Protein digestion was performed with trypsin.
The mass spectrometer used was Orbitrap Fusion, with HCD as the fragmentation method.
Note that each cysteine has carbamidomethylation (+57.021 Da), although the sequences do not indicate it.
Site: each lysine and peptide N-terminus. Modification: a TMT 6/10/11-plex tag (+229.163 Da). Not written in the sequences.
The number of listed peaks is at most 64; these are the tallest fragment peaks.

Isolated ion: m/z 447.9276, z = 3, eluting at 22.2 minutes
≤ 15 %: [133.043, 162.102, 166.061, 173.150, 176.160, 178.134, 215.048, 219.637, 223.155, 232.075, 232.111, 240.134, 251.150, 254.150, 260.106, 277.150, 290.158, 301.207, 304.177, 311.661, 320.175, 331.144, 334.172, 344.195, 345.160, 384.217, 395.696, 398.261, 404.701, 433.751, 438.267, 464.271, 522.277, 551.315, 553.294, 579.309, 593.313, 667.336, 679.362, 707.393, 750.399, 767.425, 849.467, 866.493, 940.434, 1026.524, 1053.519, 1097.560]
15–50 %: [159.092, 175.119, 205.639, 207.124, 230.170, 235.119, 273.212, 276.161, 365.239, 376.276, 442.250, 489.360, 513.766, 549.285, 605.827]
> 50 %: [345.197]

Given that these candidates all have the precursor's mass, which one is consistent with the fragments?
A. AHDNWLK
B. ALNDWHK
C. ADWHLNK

Which one? A, AHDNWLK. Matching the b and y ions to the spectrum gives 9 for A, 2 for B and 2 for C.

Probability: 98%
What each peak is:
* 159.09 = immonium W
* 219.64 = b2++
* 230.17 = tag ion
* 273.21 = a1
* 277.15 = b3++
* 301.21 = b1
* 334.17 = b4++
* 376.28 = y1
* 438.27 = b2
* 442.25 = prec-NH3+++
* 489.36 = y2
* 553.29 = b3
* 667.34 = b4